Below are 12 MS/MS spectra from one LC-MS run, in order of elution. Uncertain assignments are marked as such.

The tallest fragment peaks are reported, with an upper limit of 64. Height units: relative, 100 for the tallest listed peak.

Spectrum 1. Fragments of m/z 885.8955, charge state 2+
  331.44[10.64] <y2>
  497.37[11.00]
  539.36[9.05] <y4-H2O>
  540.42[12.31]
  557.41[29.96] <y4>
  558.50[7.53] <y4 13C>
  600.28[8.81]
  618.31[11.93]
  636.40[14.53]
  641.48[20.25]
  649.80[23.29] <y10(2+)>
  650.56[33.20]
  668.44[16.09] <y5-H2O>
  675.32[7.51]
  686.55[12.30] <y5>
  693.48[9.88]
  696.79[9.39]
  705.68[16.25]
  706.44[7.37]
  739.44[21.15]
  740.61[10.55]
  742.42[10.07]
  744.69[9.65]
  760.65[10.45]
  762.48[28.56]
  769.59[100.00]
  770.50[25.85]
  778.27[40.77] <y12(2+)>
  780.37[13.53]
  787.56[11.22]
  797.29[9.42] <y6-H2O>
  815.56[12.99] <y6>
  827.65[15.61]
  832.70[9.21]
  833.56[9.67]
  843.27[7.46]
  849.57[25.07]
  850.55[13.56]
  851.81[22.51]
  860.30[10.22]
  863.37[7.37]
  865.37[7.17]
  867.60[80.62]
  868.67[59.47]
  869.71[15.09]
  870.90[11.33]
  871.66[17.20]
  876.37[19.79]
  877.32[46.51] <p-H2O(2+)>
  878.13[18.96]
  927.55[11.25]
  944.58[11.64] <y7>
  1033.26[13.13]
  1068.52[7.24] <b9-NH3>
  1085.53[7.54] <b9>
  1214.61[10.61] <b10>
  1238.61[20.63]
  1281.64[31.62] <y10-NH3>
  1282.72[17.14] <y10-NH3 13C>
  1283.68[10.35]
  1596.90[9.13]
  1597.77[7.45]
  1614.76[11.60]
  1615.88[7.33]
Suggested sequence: SEQQPQEEEEPERR (prob. 99%)

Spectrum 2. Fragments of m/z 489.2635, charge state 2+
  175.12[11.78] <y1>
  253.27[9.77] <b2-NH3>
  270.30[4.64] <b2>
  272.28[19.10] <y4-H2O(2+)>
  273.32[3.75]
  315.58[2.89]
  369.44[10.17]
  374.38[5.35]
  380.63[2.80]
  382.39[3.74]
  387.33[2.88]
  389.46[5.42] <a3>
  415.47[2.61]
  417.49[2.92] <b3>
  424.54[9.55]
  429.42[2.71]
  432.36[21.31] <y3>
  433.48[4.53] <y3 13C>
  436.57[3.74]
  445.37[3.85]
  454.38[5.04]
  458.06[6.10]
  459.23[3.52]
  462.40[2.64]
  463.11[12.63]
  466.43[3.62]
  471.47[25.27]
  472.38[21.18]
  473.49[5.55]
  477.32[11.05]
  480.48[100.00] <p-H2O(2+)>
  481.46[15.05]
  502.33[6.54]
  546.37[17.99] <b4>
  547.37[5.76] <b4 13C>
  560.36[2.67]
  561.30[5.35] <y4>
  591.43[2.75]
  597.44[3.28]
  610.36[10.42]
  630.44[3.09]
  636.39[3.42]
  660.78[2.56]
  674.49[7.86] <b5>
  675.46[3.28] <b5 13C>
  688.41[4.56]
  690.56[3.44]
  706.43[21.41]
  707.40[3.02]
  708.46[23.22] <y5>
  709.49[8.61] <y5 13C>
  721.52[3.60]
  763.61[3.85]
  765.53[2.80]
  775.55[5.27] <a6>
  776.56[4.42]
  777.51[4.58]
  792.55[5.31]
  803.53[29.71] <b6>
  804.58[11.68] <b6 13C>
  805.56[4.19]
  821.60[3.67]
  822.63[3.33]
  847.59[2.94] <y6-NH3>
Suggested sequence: LRFEQER (prob. 65%)

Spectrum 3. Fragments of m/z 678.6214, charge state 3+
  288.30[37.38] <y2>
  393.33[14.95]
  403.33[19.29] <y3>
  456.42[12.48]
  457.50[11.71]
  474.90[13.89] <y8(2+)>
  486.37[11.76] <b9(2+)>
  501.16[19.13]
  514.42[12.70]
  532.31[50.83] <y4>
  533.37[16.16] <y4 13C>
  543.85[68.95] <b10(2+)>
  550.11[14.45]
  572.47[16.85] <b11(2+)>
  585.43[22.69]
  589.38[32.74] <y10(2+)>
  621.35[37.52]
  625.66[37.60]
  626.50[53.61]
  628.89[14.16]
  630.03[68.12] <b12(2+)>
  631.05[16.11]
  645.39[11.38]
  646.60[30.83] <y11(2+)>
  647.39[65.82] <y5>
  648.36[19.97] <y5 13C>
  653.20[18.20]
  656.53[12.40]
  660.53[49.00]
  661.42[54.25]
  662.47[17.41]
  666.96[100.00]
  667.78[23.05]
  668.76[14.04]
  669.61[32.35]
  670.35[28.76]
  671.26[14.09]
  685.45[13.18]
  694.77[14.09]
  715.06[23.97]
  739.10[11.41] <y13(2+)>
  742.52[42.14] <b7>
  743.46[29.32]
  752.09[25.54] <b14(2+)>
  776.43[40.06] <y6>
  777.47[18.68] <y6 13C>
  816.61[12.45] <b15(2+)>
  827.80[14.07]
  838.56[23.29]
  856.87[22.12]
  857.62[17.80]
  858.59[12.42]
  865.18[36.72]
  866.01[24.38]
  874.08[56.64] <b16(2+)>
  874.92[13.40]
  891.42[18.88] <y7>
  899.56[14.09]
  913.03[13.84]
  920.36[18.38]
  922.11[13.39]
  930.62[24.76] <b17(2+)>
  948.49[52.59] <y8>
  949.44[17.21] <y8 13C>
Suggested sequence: KQGEDLADNDGDEDEDIR (prob. 99%)

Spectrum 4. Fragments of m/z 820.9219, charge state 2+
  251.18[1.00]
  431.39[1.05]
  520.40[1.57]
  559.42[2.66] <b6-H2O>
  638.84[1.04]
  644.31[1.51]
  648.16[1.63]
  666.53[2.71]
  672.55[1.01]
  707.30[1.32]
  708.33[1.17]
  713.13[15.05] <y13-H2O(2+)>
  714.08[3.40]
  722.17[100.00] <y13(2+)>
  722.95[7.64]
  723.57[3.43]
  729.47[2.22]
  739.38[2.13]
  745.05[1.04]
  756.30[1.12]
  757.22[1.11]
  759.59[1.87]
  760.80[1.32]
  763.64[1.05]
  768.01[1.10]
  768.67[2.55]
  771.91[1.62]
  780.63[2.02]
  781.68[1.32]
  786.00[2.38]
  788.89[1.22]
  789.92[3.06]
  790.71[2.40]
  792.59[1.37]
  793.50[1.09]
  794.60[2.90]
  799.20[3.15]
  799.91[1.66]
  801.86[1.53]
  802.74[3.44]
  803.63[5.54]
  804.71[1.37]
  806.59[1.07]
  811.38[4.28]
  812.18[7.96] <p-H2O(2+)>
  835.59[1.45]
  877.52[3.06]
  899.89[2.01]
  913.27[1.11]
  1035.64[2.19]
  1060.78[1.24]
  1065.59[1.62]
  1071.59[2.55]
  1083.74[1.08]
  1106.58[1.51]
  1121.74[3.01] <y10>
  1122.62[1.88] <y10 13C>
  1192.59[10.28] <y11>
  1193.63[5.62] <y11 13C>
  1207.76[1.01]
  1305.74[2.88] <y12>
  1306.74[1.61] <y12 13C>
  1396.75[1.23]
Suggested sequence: TPHLAGTQNNFELAK (prob. 90%)

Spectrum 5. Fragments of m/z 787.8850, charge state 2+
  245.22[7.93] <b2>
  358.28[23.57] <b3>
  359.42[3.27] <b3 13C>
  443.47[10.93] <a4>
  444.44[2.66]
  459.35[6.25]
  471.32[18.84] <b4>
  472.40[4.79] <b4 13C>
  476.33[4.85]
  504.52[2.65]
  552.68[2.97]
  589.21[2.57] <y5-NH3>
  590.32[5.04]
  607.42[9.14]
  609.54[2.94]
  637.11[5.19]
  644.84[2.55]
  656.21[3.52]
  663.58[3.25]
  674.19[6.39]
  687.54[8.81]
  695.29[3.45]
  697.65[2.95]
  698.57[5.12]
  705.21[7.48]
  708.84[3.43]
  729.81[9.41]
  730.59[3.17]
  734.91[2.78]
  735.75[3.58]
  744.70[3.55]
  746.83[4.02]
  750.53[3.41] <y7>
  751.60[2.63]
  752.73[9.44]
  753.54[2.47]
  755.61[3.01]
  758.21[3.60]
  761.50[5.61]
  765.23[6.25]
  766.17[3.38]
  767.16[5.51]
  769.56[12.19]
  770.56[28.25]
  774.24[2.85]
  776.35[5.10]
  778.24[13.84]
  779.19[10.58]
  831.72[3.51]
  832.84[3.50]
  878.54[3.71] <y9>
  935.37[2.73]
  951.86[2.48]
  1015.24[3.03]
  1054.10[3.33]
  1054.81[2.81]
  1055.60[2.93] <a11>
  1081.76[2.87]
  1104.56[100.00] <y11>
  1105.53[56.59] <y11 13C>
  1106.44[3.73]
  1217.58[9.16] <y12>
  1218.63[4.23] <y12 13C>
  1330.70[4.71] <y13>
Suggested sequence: PFIIPEGASGNSEEK (prob. 75%)

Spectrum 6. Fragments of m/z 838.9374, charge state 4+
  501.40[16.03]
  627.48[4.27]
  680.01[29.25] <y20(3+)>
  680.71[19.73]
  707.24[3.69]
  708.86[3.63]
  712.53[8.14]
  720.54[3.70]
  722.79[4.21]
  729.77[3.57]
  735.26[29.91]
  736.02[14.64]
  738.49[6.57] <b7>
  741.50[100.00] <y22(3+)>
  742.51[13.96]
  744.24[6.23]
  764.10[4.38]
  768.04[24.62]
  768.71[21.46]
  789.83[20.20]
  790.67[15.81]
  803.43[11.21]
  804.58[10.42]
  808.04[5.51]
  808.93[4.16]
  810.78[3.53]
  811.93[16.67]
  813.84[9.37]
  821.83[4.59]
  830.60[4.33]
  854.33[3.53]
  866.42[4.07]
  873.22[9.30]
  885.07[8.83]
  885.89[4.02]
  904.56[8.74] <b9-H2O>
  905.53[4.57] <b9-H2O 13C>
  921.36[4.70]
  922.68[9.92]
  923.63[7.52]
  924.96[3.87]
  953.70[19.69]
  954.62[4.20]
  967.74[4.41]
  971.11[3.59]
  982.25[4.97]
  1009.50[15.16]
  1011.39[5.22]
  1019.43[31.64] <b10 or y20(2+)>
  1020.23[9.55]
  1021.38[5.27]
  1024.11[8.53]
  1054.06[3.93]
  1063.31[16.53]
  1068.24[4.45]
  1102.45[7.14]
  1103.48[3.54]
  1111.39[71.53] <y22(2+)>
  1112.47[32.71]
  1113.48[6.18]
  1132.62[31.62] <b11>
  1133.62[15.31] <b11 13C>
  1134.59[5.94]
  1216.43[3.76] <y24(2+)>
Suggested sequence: TPSPPEEPSPLPSPTASPNHTLAPASPAPVRPR (prob. 80%)

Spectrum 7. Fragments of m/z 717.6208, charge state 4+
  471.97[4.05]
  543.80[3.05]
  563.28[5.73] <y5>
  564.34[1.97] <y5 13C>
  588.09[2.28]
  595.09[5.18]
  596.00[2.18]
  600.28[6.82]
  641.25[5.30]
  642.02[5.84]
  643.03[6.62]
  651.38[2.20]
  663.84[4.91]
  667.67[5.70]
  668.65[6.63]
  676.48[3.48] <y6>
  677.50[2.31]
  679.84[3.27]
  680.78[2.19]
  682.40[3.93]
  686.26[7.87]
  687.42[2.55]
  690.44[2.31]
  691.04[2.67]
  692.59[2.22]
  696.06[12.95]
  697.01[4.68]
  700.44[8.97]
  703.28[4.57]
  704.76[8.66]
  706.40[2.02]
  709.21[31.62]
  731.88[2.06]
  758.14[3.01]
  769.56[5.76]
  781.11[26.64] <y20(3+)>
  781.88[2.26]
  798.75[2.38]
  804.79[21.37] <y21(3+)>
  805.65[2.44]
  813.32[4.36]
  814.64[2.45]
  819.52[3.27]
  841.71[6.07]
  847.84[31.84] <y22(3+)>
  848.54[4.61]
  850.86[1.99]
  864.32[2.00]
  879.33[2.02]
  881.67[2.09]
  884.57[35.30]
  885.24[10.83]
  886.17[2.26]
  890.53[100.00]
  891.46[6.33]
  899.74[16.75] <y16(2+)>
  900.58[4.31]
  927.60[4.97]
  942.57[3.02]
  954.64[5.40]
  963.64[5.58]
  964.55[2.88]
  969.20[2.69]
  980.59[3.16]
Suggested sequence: AQQEAWVEKPSFGKPLEEHLMISGR (prob. 99%)

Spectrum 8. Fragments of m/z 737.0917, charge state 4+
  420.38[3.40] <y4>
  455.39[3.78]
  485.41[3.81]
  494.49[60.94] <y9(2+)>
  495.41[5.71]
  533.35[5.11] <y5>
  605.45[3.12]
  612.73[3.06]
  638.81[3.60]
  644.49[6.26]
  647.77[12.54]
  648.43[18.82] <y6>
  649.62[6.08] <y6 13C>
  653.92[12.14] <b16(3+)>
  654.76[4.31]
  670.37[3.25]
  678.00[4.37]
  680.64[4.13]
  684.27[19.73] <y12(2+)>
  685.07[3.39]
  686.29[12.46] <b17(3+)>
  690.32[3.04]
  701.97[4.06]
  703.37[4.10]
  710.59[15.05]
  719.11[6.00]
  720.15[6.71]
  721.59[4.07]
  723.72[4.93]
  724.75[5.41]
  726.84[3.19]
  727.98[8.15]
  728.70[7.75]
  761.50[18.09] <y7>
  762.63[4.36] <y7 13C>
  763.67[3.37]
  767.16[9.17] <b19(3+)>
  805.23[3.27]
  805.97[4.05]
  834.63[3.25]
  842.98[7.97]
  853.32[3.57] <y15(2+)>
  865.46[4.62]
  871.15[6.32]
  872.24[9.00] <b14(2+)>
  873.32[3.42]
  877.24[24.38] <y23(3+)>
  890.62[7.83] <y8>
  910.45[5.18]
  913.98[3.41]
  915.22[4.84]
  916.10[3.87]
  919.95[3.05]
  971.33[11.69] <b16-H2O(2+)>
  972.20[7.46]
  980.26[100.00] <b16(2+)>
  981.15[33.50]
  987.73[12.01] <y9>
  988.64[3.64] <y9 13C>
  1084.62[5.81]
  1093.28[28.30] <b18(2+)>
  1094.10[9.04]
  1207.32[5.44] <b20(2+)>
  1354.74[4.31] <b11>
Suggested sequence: WMNVGHEEEELKPYSEPELDLSDAK (prob. 99%)

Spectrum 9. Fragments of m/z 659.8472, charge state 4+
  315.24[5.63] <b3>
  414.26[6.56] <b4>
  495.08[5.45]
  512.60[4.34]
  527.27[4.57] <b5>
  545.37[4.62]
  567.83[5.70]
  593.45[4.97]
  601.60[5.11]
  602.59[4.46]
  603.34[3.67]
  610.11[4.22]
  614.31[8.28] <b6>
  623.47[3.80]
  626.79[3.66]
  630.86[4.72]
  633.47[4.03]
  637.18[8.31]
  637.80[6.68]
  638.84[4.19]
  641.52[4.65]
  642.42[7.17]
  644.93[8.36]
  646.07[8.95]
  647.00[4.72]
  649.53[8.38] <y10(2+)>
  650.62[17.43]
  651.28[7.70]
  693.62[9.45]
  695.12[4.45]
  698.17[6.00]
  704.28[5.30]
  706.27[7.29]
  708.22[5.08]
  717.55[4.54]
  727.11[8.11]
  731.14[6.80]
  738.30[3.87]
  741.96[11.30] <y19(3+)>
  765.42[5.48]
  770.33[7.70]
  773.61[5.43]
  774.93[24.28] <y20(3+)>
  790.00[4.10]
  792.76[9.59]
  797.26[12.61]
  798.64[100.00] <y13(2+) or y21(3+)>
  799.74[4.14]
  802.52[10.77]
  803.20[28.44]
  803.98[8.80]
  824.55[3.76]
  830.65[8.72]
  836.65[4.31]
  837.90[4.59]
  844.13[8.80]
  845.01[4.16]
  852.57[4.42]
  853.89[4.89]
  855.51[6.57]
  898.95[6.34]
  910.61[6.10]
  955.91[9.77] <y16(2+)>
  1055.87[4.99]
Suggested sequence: NEAVISINSLGQLYFEHLQVPHK (prob. 90%)

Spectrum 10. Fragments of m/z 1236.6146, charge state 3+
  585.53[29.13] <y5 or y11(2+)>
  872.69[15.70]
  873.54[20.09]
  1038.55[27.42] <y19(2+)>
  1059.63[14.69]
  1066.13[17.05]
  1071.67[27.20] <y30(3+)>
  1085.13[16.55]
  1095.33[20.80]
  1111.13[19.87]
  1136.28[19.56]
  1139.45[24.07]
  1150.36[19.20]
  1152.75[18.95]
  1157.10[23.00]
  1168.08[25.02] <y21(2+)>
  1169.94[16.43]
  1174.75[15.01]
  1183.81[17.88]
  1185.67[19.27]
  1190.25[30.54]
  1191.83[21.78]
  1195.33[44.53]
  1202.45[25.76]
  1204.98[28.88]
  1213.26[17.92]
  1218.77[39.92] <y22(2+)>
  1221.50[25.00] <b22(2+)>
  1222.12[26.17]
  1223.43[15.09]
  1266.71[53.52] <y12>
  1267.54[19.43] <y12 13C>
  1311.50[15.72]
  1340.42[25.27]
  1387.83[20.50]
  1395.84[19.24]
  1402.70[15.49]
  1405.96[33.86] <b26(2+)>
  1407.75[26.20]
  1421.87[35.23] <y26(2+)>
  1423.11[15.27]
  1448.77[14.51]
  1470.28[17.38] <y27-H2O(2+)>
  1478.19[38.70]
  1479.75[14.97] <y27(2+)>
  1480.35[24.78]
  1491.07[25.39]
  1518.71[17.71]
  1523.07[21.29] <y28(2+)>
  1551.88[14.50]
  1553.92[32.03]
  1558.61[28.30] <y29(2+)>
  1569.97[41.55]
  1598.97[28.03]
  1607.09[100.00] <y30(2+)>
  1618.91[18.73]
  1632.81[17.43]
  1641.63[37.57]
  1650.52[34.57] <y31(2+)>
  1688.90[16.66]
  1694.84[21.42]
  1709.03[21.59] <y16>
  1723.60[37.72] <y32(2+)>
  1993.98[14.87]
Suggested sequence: TC[Carbamidomethyl]FSPASDGSDFTFLRPLSVQQPSALALEPEALR (prob. 90%)

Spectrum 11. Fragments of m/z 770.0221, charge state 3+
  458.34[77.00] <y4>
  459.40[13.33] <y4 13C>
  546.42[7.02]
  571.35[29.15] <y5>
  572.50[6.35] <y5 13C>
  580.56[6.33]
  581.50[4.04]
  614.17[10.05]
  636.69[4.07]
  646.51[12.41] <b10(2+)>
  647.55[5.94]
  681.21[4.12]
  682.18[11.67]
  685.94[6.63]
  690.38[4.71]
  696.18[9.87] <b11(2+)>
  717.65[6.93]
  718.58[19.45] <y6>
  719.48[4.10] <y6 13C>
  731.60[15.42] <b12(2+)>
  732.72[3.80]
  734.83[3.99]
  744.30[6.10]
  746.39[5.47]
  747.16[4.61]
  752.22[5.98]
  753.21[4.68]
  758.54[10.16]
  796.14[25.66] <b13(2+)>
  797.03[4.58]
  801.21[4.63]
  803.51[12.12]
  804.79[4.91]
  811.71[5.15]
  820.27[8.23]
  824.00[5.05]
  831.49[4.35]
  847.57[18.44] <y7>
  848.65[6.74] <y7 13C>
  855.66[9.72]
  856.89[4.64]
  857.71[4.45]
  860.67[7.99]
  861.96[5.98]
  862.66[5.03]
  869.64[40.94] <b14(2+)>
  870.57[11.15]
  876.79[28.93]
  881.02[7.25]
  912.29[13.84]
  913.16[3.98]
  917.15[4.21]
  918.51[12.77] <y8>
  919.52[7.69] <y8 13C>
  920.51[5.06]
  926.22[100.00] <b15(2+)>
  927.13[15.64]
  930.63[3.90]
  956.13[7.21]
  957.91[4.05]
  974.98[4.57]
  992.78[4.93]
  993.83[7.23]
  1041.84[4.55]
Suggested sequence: VHC[Carbamidomethyl]FEEVC[Carbamidomethyl]VMVAEFIPADR (prob. 90%)

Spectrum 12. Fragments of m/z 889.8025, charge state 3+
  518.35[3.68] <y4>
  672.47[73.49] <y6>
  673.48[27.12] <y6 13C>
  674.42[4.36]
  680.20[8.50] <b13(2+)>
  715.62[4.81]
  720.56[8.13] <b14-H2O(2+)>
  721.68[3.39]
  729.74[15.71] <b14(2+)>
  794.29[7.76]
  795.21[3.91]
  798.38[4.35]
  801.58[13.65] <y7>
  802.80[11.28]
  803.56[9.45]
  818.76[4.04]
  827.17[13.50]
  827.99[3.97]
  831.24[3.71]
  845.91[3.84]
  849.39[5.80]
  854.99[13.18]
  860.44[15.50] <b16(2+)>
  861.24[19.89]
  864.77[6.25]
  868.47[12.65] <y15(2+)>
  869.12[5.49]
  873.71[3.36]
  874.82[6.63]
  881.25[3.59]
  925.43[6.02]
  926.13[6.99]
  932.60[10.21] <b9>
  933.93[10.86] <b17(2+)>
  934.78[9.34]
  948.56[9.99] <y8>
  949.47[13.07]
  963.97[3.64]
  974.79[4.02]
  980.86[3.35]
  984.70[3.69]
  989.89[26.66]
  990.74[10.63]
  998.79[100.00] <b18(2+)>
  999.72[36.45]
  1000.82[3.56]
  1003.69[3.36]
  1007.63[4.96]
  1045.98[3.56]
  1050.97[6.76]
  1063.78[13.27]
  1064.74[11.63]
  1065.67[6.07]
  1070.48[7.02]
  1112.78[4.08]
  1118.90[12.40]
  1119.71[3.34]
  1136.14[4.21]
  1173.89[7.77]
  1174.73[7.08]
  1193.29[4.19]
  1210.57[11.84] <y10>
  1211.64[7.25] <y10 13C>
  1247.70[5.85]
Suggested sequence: TPSPLLHSVPSEIVFDFEPGPVFR (prob. 90%)

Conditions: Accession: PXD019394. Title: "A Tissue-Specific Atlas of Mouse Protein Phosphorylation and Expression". Sample origin: Mus musculus. Sample conditions: run type: fraction series; material: brain; extract: whole proteome, in-gel tryptic digest; fraction: 5. Proteins were proteolysed with trypsin. Fragmentation by CID; spectra measured on LTQ Orbitrap. MS2 resolution: low (0.5 m/z tolerance).